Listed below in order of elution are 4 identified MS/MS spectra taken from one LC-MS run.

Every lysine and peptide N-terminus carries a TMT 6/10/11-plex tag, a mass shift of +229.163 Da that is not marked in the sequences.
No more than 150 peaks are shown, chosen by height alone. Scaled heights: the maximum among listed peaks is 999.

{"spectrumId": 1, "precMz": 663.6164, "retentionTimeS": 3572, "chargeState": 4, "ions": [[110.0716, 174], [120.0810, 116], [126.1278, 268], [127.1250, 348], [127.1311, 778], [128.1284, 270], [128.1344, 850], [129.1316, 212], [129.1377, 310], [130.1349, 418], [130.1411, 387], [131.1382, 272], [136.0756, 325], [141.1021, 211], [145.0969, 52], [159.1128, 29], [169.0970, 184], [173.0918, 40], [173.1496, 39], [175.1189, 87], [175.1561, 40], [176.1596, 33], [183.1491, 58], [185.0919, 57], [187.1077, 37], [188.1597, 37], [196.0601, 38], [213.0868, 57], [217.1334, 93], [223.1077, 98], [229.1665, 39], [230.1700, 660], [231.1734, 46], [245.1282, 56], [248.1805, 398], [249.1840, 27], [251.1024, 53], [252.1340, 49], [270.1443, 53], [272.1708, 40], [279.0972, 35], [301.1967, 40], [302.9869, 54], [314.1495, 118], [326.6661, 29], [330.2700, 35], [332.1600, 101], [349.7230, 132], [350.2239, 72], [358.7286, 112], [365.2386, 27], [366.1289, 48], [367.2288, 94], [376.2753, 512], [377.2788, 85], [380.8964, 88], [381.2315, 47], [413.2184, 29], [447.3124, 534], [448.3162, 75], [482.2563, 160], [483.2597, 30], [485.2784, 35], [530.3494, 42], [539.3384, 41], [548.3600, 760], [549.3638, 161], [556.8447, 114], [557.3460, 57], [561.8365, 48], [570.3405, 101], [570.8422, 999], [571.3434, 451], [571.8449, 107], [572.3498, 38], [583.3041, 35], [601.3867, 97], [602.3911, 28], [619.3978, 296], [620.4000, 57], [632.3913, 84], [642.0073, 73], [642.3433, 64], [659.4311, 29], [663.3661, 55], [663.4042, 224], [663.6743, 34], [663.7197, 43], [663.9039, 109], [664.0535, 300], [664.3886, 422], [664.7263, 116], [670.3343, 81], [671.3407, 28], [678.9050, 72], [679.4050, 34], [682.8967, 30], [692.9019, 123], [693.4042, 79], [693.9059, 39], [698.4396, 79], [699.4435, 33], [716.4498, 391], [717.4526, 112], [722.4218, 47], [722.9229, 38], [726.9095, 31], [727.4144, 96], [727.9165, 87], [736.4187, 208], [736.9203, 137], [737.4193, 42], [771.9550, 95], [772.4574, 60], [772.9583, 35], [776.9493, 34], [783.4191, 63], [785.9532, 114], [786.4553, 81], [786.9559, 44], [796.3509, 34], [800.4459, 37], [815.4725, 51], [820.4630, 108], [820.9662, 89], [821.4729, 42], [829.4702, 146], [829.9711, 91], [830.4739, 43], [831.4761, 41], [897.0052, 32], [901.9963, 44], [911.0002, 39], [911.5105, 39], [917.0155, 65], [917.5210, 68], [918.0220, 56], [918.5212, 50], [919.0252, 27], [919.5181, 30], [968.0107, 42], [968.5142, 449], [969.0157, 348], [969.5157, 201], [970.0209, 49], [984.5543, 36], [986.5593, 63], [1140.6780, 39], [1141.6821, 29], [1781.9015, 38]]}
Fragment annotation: 376.2753 [y1 +K] | 447.3124 [y2 +A] | 548.3600 [y3 +T] | 619.3978 [y4 +A] | 716.4498 [y5 +P] | 358.7286 [y5 2+] | 367.2288 [b1 +H] | 482.2563 [b2 +D] | 583.3041 [b3 +T] | 670.3343 [b4 +S] | 783.4191 [b5 +L] | 1140.6780 [b6 +K] | 570.8422 [b6 2+] | 380.8964 [b6 3+] | 692.9019 [b8 2+ +PF] | 736.4187 [b9 2+ +S] | 785.9532 [b10 2+ +V] | 829.4702 [b11 2+ +S] | 911.0002 [b12 2+ +Y] | 968.5142 [b13 2+ +D] | 530.3494 [y3-H2O] | 601.3867 [y4-H2O] | 301.1967 [y4-H2O 2+] | 698.4396 [y5-H2O] | 349.7230 [y5-H2O 2+] | 326.6661 [b4-H2O 2+] | 561.8365 [b6-H2O 2+] | 727.4144 [b9-H2O 2+] | 776.9493 [b10-H2O 2+] | 820.4630 [b11-H2O 2+] | 901.9963 [b12-H2O 2+] | 642.3433 [a4] | 141.1021 [internal-PA-CO] | 145.0969 [internal-AT-CO] | 159.1128 [internal-SV-CO] | 169.0970 [internal-PA] | 173.0918 [internal-AT] | 185.0919 [internal-DP-CO] | 187.1077 [internal-SV] | 213.0868 [internal-DP] | 217.1334 [internal-PF-CO] | 223.1077 [internal-SY-CO] | 245.1282 [internal-PF] | 251.1024 [internal-SY] | 252.1340 [internal-PAT-H2O] | 270.1443 [internal-PAT] | 279.0972 [internal-YD] | 314.1495 [internal-PFS-H2O] | 332.1600 [internal-PFS] | 366.1289 [internal-SYD] | 659.4311 [internal-TSLK] | 110.0716 [imm H] | 120.0810 [imm F] | 136.0756 [imm Y] | 230.1700 [tag ion] | 126.1278 [reporter] | 127.1250 [reporter] | 127.1311 [reporter] | 128.1284 [reporter] | 128.1344 [reporter] | 129.1316 [reporter] | 129.1377 [reporter] | 130.1349 [reporter] | 130.1411 [reporter] | 131.1382 [reporter] | 231.1734 [tag ion isotope] | 350.2239 [y5-H2O 2+ isotope] | 377.2788 [y1 isotope] | 381.2315 [b6 3+ isotope] | 448.3162 [y2 isotope] | 483.2597 [b2 isotope] | 549.3638 [y3 isotope] | 571.3434 [b6 2+ isotope] | 571.8449 [b6 2+ 2nd isotope] | 572.3498 [b6 2+ 3rd isotope] | 602.3911 [y4-H2O isotope] | 620.4000 [y4 isotope] | 671.3407 [b4 isotope] | 693.4042 [b8 2+ isotope] | 693.9059 [b8 2+ 2nd isotope] | 699.4435 [y5-H2O isotope] | 717.4526 [y5 isotope] | 727.9165 [b9-H2O 2+ isotope] | 736.9203 [b9 2+ isotope] | 737.4193 [b9 2+ 2nd isotope] | 786.4553 [b10 2+ isotope] | 786.9559 [b10 2+ 2nd isotope] | 820.9662 [b11-H2O 2+ isotope] | 821.4729 [b11-H2O 2+ 2nd isotope] | 829.9711 [b11 2+ isotope] | 830.4739 [b11 2+ 2nd isotope] | 969.0157 [b13 2+ isotope] | 969.5157 [b13 2+ 2nd isotope] | 970.0209 [b13 2+ 3rd isotope] | 1141.6821 [b6 isotope]
Best match: HDTSLKPFSVSYDPATAK [very high, 99%]
Mass error: -7.9 ppm
Explained intensity: 80%
Backbone bonds with an ion: 16 of 17

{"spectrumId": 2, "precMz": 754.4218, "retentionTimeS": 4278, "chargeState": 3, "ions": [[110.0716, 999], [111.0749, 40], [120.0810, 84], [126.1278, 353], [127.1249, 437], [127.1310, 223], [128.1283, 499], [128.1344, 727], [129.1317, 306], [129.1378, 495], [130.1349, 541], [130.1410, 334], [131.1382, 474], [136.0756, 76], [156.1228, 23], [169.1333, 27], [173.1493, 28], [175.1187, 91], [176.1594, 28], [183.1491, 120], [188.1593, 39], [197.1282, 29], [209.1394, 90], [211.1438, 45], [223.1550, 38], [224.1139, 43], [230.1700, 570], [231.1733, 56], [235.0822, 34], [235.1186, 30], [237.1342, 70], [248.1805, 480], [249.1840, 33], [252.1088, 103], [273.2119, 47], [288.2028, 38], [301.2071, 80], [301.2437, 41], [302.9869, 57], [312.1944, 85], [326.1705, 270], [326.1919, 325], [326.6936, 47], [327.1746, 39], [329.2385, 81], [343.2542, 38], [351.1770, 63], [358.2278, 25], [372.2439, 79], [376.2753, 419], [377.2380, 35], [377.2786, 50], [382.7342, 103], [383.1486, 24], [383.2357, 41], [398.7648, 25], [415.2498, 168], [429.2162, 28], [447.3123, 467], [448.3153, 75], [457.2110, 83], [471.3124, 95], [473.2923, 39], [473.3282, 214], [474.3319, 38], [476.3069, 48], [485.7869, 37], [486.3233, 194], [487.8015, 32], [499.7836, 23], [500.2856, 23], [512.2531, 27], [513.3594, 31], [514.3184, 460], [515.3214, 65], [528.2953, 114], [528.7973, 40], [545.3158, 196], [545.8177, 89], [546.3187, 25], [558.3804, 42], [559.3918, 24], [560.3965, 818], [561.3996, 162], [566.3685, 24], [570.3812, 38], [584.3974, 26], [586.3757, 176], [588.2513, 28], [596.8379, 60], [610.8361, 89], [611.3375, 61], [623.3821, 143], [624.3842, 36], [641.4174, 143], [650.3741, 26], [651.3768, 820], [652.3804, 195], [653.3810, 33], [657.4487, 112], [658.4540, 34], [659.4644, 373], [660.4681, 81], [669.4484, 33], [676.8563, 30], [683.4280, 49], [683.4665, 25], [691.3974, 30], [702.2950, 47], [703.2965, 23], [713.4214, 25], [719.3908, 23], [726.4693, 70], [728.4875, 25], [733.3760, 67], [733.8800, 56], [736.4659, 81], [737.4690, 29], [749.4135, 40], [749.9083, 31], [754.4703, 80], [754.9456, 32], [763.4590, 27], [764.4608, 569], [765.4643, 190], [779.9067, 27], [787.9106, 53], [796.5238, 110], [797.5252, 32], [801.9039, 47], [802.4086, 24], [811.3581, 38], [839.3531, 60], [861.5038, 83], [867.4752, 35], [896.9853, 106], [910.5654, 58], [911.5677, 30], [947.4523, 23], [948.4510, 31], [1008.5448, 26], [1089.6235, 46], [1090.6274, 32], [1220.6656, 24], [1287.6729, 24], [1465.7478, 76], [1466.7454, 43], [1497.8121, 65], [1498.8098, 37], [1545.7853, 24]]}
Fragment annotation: 376.2753 [y1 +K] | 447.3123 [y2 +A] | 560.3965 [y3 +L] | 659.4644 [y4 +V] | 796.5238 [y5 +H] | 398.7648 [y5 2+] | 910.5654 [y6 +N] | 1287.6729 [y9 +DMM] | 1497.8121 [y11 +PI] | 749.4135 [y11 2+] | 301.2071 [b1 +A] | 415.2498 [b2 +N] | 514.3184 [b3 +V] | 651.3768 [b4 +H] | 326.1919 [b4 2+] | 764.4608 [b5 +I] | 382.7342 [b5 2+] | 487.8015 [b7 2+ +PI] | 1089.6235 [b8 +D] | 545.3158 [b8 2+] | 1220.6656 [b9 +M] | 610.8361 [b9 2+] | 1465.7478 [b11 +MN] | 733.3760 [b11 2+] | 801.9039 [b12 2+ +H] | 273.2119 [a1] | 486.3233 [a3] | 623.3821 [a4] | 736.4659 [a5] | 183.1491 [internal-IP-CO] | 209.1394 [internal-VH-CO] | 211.1438 [internal-IP] | 224.1139 [internal-NH-CO] | 237.1342 [internal-VH] | 252.1088 [internal-NH] | 326.1705 [internal-PID] | 351.1770 [internal-NVH] | 383.1486 [internal-MNH] | 457.2110 [internal-PIDM] | 588.2513 [internal-PIDMM] | 702.2950 [internal-PIDMMN] | 110.0716 [imm H] | 230.1700 [tag ion] | 126.1278 [reporter] | 127.1249 [reporter] | 127.1310 [reporter] | 128.1283 [reporter] | 128.1344 [reporter] | 129.1317 [reporter] | 129.1378 [reporter] | 130.1349 [reporter] | 130.1410 [reporter] | 131.1382 [reporter] | 111.0749 [imm H isotope] | 231.1733 [tag ion isotope] | 326.6936 [b4 2+ isotope] | 327.1746 [internal-PID isotope] | 377.2786 [y1 isotope] | 383.2357 [b5 2+ isotope] | 448.3153 [y2 isotope] | 515.3214 [b3 isotope] | 545.8177 [b8 2+ isotope] | 546.3187 [b8 2+ 2nd isotope] | 561.3996 [y3 isotope] | 611.3375 [b9 2+ isotope] | 624.3842 [a4 isotope] | 652.3804 [b4 isotope] | 653.3810 [b4 2nd isotope] | 660.4681 [y4 isotope] | 703.2965 [internal-PIDMMN isotope] | 733.8800 [b11 2+ isotope] | 737.4690 [a5 isotope] | 749.9083 [y11 2+ isotope] | 765.4643 [b5 isotope] | 797.5252 [y5 isotope] | 802.4086 [b12 2+ isotope] | 911.5677 [y6 isotope] | 1090.6274 [b8 isotope] | 1466.7454 [b11 isotope] | 1498.8098 [y11 isotope]
Best match: ANVHIPIDMMNHVLAK [very high, 99%]
Mass error: -6.8 ppm
Explained intensity: 79%
Backbone bonds with an ion: 14 of 15

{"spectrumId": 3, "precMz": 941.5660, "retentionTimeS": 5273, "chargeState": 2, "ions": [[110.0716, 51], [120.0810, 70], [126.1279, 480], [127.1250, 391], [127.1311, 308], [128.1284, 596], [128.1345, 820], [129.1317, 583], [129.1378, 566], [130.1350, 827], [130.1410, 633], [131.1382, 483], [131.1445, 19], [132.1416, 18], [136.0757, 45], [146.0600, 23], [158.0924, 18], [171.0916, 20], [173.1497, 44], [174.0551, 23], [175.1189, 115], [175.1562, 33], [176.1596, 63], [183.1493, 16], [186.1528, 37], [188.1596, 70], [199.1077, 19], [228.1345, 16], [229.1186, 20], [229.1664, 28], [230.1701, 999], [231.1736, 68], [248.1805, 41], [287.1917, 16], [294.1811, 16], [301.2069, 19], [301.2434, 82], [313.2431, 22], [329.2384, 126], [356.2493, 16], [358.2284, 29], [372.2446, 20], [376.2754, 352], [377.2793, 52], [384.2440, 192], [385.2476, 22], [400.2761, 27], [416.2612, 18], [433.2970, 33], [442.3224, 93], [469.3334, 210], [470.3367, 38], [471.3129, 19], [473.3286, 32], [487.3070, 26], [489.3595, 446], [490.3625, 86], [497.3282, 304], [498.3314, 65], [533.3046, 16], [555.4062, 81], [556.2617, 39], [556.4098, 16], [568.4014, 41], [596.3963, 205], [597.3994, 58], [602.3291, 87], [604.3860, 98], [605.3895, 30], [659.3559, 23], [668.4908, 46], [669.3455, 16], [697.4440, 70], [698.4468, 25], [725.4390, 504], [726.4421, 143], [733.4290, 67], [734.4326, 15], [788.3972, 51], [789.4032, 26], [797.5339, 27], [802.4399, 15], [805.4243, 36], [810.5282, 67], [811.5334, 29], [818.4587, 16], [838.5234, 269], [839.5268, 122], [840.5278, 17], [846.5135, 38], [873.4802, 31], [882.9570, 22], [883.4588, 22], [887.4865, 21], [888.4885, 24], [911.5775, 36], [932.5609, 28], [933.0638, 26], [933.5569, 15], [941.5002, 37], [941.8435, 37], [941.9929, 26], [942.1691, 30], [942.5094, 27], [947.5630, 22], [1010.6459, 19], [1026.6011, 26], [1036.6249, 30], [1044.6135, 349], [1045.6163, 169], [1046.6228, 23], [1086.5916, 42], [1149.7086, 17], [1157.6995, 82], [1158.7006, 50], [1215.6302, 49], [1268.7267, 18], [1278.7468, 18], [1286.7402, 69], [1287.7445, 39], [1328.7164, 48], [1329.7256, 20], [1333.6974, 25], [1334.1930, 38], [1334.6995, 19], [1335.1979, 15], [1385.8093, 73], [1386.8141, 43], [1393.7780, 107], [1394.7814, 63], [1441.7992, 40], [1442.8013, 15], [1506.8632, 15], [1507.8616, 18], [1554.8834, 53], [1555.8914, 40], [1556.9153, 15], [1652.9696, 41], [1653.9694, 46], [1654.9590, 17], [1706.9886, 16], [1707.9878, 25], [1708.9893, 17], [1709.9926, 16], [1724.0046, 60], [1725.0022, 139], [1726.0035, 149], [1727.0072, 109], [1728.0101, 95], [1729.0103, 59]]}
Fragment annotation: 175.1189 [y1 +R] | 1044.6135 [y8] | 1157.6995 [y9 +L] | 1286.7402 [y10 +E] | 329.2384 [b1 +V] | 596.3963 [b4 +GIP] | 725.4390 [b5 +E] | 838.5234 [b6 +L] | 158.0924 [y1-NH3] | 1268.7267 [y10-H2O] | 301.2434 [a1] | 568.4014 [a4] | 697.4440 [a5] | 810.5282 [a6] | 932.5609 [parent-H2O 2+] | 110.0716 [imm H] | 230.1701 [tag ion] | 126.1279 [reporter] | 127.1250 [reporter] | 127.1311 [reporter] | 128.1284 [reporter] | 128.1345 [reporter] | 129.1317 [reporter] | 129.1378 [reporter] | 130.1350 [reporter] | 130.1410 [reporter] | 131.1382 [reporter] | 131.1445 [reporter] | 132.1416 [reporter isotope] | 231.1736 [tag ion isotope] | 597.3994 [b4 isotope] | 698.4468 [a5 isotope] | 726.4421 [b5 isotope] | 811.5334 [a6 isotope] | 839.5268 [b6 isotope] | 840.5278 [b6 2nd isotope] | 933.0638 [parent-H2O 2+ isotope] | 1045.6163 [y8 isotope] | 1046.6228 [y8 2nd isotope] | 1158.7006 [y9 isotope] | 1287.7445 [y10 isotope]
Best match: VGIPELIVQVRHHR [high, 90%]
Mass error: -4.7 ppm
Explained intensity: 64%
Backbone bonds with an ion: 5 of 13

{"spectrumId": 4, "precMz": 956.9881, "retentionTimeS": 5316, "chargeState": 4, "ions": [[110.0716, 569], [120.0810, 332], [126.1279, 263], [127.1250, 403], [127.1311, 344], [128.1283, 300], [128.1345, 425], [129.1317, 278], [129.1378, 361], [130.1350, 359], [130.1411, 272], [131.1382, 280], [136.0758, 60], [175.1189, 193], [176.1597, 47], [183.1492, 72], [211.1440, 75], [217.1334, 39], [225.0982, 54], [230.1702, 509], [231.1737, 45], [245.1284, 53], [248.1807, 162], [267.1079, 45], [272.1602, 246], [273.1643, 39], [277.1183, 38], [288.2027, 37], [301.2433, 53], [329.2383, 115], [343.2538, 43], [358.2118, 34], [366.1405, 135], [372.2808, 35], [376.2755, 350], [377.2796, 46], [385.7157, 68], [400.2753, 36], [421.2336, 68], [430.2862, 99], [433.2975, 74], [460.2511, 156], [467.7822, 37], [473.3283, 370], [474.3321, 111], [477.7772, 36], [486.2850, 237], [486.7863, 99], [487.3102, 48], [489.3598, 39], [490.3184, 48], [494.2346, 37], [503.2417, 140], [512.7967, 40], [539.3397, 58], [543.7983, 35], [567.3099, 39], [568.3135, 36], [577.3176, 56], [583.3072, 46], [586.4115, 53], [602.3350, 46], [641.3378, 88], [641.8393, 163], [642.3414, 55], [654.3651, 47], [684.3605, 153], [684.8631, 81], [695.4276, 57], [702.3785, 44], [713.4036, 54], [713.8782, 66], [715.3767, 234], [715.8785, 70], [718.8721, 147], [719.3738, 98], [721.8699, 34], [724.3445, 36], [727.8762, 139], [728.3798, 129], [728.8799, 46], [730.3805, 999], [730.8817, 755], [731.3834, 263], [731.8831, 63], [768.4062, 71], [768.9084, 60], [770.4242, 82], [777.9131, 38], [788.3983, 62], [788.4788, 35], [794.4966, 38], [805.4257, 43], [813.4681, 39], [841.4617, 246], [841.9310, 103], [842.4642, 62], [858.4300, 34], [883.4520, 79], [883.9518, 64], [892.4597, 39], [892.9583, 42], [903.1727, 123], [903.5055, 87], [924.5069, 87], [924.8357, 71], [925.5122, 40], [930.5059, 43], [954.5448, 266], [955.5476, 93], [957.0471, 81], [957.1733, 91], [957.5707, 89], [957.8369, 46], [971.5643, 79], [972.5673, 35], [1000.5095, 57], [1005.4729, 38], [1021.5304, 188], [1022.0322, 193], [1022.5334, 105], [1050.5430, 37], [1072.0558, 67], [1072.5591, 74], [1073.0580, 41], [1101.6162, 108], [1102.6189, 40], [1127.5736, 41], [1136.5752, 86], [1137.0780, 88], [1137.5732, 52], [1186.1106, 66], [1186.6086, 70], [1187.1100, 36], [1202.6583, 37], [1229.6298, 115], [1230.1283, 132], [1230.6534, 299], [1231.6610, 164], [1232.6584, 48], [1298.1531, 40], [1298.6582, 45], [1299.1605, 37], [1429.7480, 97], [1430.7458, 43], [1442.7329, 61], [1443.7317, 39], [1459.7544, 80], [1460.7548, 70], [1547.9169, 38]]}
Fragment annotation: 175.1189 [y1 +R] | 460.2511 [y4 +SPT] | 702.3785 [y6 +LE] | 971.5643 [y8 +LR] | 486.2850 [y8 2+] | 543.7983 [y9 2+ +D] | 1459.7544 [y12 +PFE] | 730.3805 [y12 2+] | 1021.5304 [y18 2+] | 1072.0558 [y19 2+ +T] | 1136.5752 [y20 2+ +E] | 1186.1106 [y21 2+ +V] | 1229.6298 [y22 2+ +S] | 1298.1531 [y23 2+ +H] | 329.2383 [b1 +V] | 430.2862 [b2 +T] | 487.3102 [b3 +G] | 713.4036 [b5 +PE] | 770.4242 [b6 +G] | 841.4617 [b7 +A] | 954.5448 [b8 +L] | 1101.6162 [b9 +F] | 1230.6534 [b10 +E] | 684.3605 [b11 2+ +H] | 727.8762 [b12 2+ +S] | 841.9310 [b14 2+ +VE] | 892.4597 [b15 2+ +T] | 421.2336 [y7-NH3 2+] | 477.7772 [y8-NH3 2+] | 1442.7329 [y12-NH3] | 721.8699 [y12-NH3 2+] | 1127.5736 [y20-H2O 2+] | 718.8721 [b12-H2O 2+] | 768.4062 [b13-H2O 2+] | 883.4520 [b15-H2O 2+] | 301.2433 [a1] | 813.4681 [a7] | 1202.6583 [a10] | 183.1492 [internal-PL-CO] | 211.1440 [internal-PL] | 217.1334 [internal-PF-CO] | 225.0982 [internal-HS] | 245.1284 [internal-PF] | 267.1079 [internal-EH] | 277.1183 [internal-FE] | 583.3072 [internal-PLVSAD] | 110.0716 [imm H] | 120.0810 [imm F] | 230.1702 [tag ion] | 126.1279 [reporter] | 127.1250 [reporter] | 127.1311 [reporter] | 128.1283 [reporter] | 128.1345 [reporter] | 129.1317 [reporter] | 129.1378 [reporter] | 130.1350 [reporter] | 130.1411 [reporter] | 131.1382 [reporter] | 231.1737 [tag ion isotope] | 486.7863 [y8 2+ isotope] | 684.8631 [b11 2+ isotope] | 719.3738 [b12-H2O 2+ isotope] | 728.3798 [b12 2+ isotope] | 728.8799 [b12 2+ 2nd isotope] | 730.8817 [y12 2+ isotope] | 731.3834 [y12 2+ 2nd isotope] | 731.8831 [y12 2+ 3rd isotope] | 768.9084 [b13-H2O 2+ isotope] | 842.4642 [b7 isotope] | 883.9518 [b15-H2O 2+ isotope] | 892.9583 [b15 2+ isotope] | 955.5476 [b8 isotope] | 972.5673 [y8 isotope] | 1022.0322 [y18 2+ isotope] | 1022.5334 [y18 2+ 2nd isotope] | 1072.5591 [y19 2+ isotope] | 1073.0580 [y19 2+ 2nd isotope] | 1102.6189 [b9 isotope] | 1137.0780 [y20 2+ isotope] | 1137.5732 [y20 2+ 2nd isotope] | 1186.6086 [y21 2+ isotope] | 1187.1100 [y21 2+ 2nd isotope] | 1230.1283 [y22 2+ isotope] | 1231.6610 [b10 isotope] | 1232.6584 [b10 2nd isotope] | 1298.6582 [y23 2+ isotope] | 1299.1605 [y23 2+ 2nd isotope] | 1443.7317 [y12-NH3 isotope] | 1460.7548 [y12 isotope]
Best match: VTGPEGALFEHSVETPLVSADPFEDLRLESPTR [very high, 99%]
Mass error: -6.2 ppm
Explained intensity: 74%
Backbone bonds with an ion: 20 of 32

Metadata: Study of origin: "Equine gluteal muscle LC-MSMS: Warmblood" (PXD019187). The biological material was derived from Equus caballus. Sample conditions: strain: Warmblood; material: gluteus medius muscle; mixed groups: myofibrillar myopathy and control horses in one TMT10 set; extract: RIPA buffer protein extract, tryptic peptides. Enzymatic digestion was performed using trypsin. MS used: Q Exactive HF.